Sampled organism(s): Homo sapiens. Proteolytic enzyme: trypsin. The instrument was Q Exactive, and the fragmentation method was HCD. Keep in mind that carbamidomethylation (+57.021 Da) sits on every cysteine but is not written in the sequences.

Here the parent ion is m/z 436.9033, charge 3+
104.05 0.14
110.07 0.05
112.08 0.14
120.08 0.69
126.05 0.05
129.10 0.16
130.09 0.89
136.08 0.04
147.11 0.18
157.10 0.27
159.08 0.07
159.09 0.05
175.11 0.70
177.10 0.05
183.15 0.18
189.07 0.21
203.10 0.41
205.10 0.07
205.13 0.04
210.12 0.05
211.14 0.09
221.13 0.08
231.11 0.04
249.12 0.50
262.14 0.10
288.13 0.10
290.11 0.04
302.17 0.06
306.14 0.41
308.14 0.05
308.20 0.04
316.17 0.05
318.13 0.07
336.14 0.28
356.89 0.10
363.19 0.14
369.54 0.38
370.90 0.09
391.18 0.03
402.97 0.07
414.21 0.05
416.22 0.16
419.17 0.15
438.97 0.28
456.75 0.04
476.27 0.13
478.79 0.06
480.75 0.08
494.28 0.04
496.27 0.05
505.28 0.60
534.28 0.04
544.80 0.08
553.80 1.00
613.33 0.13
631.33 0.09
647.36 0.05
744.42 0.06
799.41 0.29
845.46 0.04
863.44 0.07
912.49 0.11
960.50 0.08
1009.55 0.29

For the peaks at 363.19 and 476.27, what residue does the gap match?
The gap equals 113.08 and corresponds to leucine or isoleucine (L/I), which has a residue mass of 113.08.

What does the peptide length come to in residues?
11 amino acid residues.

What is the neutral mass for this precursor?
Computed: 1307.688 Da. Method: (m/z − 1.00728) × 3.

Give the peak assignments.
147.11 [y1+], 262.14 [y2+], 363.19 [y3+], 476.27 [y4+], 613.33 [y5+], 799.41 [y6+], 912.49 [y7+], 456.75 [y7++], 1009.55 [y8+], 505.28 [y8++], 553.80 [y9++], 369.54 [y9+++], 203.10 [b2+], 129.10 [y1-H2O+], 130.09 [y1-NH3+], 496.27 [y8-H2O++], 544.80 [y9-H2O++], 175.11 [a2+], 183.15 [internal-PI-CO], 211.14 [internal-PI], 308.20 [internal-PPI], 494.28 [internal-PPIW], 534.28 [internal-PIWH], 631.33 [internal-PPIWH], 647.36 [internal-PIWHL], 744.42 [internal-PPIWHL], 110.07 [immonium H], 159.09 [immonium W]

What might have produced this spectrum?
#1 TTPPIWHLTDK (confidence 0.99)